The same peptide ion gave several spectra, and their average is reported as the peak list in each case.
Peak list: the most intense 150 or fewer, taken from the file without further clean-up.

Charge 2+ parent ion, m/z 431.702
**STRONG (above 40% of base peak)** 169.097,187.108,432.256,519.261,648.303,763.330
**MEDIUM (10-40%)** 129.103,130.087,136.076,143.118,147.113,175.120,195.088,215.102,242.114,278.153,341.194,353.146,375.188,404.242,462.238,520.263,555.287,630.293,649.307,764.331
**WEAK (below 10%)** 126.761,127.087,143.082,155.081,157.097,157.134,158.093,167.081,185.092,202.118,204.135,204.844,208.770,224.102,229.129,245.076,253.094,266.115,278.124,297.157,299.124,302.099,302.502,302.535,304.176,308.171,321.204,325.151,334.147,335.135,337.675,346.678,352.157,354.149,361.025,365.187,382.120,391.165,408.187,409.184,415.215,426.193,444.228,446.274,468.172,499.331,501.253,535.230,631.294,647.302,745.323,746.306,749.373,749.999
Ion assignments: 763.33 (y7), 519.26 (y5), 187.11 (a2), 648.30 (y6), 462.24 (y4), 215.10 (b2), 764.33 (y7+i), 129.10 (y1-H2O), 630.29 (y6-H2O), 278.15 (y2), 147.11 (y1), 130.09 (y1-NH3), 649.31 (y6+i), 520.26 (y5+i), 242.11 (internal GPS), 365.19 (y3), 302.10 (internal DEG), 185.09 (internal PS), 444.23 (y4-H2O), 245.08 (internal DE), 745.32 (y7-H2O), 501.25 (y5-H2O), 157.10 (internal PS-CO), 746.31 (y7-NH3), 631.29 (y6-H2O+i), 127.09 (internal GP-CO), 224.10 (internal GPS-H2O), 155.08 (internal GP), 167.08 (internal PS-H2O)
Leading candidate: VDEGPSMK
Estimated probability: 0.99
Modified residues: none; Elemental formula: C35H59N9O14S; Intensity explained: 57%; Protein's organism: Escherichia coli; Order taken from the database: none

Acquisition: Material from Escherichia coli was analysed. Precursor fragmentation: HCD.